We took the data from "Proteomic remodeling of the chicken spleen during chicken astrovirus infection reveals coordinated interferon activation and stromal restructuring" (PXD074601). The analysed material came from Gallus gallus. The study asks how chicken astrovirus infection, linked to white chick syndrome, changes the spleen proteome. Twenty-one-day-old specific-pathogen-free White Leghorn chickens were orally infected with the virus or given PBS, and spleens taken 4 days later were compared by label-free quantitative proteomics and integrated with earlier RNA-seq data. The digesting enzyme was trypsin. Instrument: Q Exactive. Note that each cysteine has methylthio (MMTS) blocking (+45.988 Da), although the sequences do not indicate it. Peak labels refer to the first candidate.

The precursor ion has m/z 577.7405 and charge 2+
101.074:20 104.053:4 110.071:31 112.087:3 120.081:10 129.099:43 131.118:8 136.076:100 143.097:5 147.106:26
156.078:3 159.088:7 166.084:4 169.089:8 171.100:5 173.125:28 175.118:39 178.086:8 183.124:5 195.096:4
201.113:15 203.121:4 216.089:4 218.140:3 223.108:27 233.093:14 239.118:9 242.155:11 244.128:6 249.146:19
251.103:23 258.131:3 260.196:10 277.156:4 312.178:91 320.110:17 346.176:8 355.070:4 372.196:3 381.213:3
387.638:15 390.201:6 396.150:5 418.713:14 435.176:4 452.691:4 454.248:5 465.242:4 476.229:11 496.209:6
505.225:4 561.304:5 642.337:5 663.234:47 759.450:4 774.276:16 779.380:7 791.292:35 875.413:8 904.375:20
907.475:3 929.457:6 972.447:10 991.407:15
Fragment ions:
- y1, 175.12
- y2, 312.18
- y5, 663.23
- y6, 791.29
- y6²⁺, 396.15
- y7, 904.38
- y7²⁺, 452.69
- y8, 991.41
- y8²⁺, 496.21
- b2, 251.10
- y6-NH3²⁺, 387.64
- b2-H2O, 233.09
- b3-H2O, 346.18
- a2, 223.11
- imm. H, 110.07
- imm. R-NH3, 112.09
- imm. Y, 136.08
Proposed peptides: {"YSLQSCDHR": "high"}
Monoisotopic mass: 1153.4645 Da; Bond coverage: 6 of 8; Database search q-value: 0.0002; Neutral mass: 1153.466 Da